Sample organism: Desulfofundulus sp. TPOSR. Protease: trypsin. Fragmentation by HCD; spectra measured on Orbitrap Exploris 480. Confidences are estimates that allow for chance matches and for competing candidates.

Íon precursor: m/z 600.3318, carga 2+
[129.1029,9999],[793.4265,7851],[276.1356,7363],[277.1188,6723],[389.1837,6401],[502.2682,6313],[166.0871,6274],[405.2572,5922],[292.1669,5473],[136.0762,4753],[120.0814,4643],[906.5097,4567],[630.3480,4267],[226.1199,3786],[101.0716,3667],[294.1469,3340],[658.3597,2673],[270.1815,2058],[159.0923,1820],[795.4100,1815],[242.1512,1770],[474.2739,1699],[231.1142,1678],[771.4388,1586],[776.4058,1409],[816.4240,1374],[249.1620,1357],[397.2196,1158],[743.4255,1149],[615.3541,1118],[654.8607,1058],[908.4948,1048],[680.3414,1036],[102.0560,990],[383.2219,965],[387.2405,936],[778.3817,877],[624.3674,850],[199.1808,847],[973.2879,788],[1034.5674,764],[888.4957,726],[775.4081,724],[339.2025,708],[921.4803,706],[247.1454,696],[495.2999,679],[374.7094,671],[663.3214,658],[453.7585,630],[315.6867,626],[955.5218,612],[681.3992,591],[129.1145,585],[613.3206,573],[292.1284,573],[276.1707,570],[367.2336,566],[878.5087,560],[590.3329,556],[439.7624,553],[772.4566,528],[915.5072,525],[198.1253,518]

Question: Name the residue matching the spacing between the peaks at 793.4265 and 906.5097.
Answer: For a gap of 113.0832, the match is leucine or isoleucine (L/I), with residue mass 113.0841.

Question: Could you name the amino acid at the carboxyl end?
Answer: F, phenylalanine.

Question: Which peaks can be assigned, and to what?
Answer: 793.4265 = b6 | 276.1356 = y2-H2O | 277.1188 = y2-NH3 | 389.1837 = internal PQY | 502.2682 = internal IPQY | 166.0871 = y1 | 405.2572 = b3 | 292.1669 = b2 | 136.0762 = immonium Y | 120.0814 = immonium F | 906.5097 = b7 | 226.1199 = internal PQ | 101.0716 = immonium Q | 294.1469 = y2 | 795.4100 = y6 | 242.1512 = internal IQ | 776.4058 = b6-NH3 | 397.2196 = b6++ | 908.4948 = y7 | 387.2405 = b3-H2O | 778.3817 = y6-NH3 | 1034.5674 = b8 | 888.4957 = b7-H2O | 775.4081 = b6-H2O | 339.2025 = internal IPQ | 453.7585 = b7++ | 315.6867 = b5++ | 292.1284 = internal QY | 198.1253 = internal PQ-CO

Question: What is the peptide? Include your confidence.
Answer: YKIPQYIQF - 0.99

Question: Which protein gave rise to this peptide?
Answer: AMP-binding protein (GFC01_16525, A0A6N7IUS2, Desulfofundulus thermobenzoicus), residues 510 to 518; it is shared, with other genes numbering 1.

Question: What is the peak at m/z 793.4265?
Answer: The peak at m/z 793.4265 belongs to b6, i.e. the first 6 residues (YKIPQY), charge 1+.